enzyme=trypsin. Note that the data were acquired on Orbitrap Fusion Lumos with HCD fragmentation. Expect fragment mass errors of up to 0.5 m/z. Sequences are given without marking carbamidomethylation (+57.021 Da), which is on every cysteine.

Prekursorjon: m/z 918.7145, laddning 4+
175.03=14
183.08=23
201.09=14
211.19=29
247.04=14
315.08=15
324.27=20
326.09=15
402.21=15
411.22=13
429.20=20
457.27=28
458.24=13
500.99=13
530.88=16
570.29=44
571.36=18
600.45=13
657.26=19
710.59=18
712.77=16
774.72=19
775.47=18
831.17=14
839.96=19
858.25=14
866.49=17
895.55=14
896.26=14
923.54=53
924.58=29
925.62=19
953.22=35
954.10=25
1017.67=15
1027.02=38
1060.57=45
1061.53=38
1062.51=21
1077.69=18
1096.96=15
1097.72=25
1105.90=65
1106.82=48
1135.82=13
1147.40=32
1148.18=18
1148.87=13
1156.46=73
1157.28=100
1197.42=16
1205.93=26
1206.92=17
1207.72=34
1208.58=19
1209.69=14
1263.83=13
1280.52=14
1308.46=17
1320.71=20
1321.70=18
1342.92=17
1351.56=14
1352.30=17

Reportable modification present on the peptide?
Nope.

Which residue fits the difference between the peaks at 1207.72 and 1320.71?
The difference is 112.99, which corresponds to leucine or isoleucine (L/I), residue mass 113.08.

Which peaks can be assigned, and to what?
mz,ion
175.03,y1 +R
866.49,y8
923.54,y9 +G
1060.57,y10 +H
530.88,y10^2
1207.72,y11 +F
1320.71,y12 +L
710.59,y13^2 +V
895.55,y16^2 +LQE
953.22,y17^2 +D
1027.02,y18^2 +F
1105.90,y20^2 +GT
1156.46,y21^2 +T
1205.93,y22^2 +V
1351.56,y25^2 +SGF
247.04,b2 +MD
457.27,b4 +PL
570.29,b5 +I
657.26,b6 +S
1017.67,y18-H2O^2
326.09,b3-H2O
429.20,a4
571.36,b5 isotope
924.58,y9 isotope
1061.53,y10 isotope
1208.58,y11 isotope
1321.70,y12 isotope

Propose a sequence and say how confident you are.
MDPLISWQSGFVTGTFDLQEVLFHGGSSFTVLR (confidence 99%)

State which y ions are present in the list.
y1, y8, y9, y10, y11, y12, y13, y16, y17, y18, y20, y21, y22 and y25.